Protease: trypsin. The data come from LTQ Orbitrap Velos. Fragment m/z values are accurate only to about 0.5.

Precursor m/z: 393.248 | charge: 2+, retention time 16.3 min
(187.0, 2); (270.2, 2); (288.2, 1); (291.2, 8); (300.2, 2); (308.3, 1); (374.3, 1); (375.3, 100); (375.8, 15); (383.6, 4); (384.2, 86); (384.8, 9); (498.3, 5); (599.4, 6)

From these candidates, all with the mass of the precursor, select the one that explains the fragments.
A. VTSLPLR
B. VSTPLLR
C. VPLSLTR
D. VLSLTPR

Option B.

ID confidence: almost certain
Fragment ions:
ion	m/z
y5	599.4
b2	187.0
y5-H2O 2+	291.2
prec-H2O 2+	384.2